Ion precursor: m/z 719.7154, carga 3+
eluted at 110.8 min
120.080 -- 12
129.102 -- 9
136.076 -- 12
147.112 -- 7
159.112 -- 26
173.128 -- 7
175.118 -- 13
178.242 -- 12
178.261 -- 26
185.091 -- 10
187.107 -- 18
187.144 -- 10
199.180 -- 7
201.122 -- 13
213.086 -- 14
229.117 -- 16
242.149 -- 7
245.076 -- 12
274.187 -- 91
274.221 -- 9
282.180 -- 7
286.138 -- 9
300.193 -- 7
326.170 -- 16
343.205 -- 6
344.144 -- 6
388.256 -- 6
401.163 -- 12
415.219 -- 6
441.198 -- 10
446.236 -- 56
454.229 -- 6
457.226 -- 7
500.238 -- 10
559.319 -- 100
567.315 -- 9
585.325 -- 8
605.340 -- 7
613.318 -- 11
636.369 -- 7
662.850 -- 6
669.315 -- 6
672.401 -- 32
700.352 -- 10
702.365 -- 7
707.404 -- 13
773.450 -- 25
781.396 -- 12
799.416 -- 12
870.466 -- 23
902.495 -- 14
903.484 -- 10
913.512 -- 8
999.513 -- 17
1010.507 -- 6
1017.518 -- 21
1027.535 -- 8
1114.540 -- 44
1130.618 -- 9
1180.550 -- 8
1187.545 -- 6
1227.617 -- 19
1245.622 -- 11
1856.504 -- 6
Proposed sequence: SVIDGLDVLDLDETILGDVR
Estimated probability: 99%
Alternatives: n/a
Formula: C93H157N23O35
Theoretical neutral mass: 2156.1212 Da
Intensity explained: 63%
Bonds covered: 16 of 19
Order not fixed by the main ion series: S1-V2, G5-L6, G17-D18
Fragment annotation: 159.11 (a2), 175.12 (y1), 187.11 (b2), 201.12 (internal ID-CO), 229.12 (internal ID), 245.08 (internal DE), 274.19 (y2), 282.18 (b3-H2O), 286.14 (internal IDG), 300.19 (b3), 344.14 (internal DLD), 401.16 (internal DGLD), 415.22 (b4), 446.24 (y4), 454.23 (b5-H2O), 457.23 (internal LDLD), 559.32 (y5), 567.32 (b6-H2O), 585.33 (b6), 672.40 (y6), 700.35 (b7), 773.45 (y7), 781.40 (b8-H2O), 799.42 (b8), 902.50 (y8), 999.51 (y9-H2O), 1017.52 (y9), 1027.54 (b10), 1130.62 (y10), 1227.62 (y11-H2O), 1245.62 (y11)

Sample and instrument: Sample details: organism: Saccharomyces cerevisiae. The digestion used trypsin. Note that fragmentation was by HCD.